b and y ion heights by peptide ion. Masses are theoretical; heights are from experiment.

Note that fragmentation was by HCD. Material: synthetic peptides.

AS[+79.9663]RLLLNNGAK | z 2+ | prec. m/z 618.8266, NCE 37
147.113 100 y1
218.150 28 y2
275.171 35 y3
389.214 11 y4
503.257 25 y5
616.341 16 y6
729.425 21 y7
842.509 16 y8

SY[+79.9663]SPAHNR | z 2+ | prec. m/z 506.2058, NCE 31
175.119 26 y1
249.133 3 y4 2+
289.162 16 y2
297.659 25 y5 2+
331.069 83 b2
341.175 40 y6 2+
418.101 39 b3
426.221 26 y3
462.690 12 y7 2+
497.258 17 y4
594.311 100 y5
681.343 63 y6

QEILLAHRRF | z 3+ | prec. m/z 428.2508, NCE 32
166.086 8 y1
258.108 2 b2
308.177 4 y4 2+
322.187 3 y2
343.696 21 y5 2+
400.238 56 y6 2+
456.780 100 y7 2+
513.322 75 y8 2+
559.333 2 b9 2+
577.843 19 y9 2+
686.385 2 y5
799.469 1 y6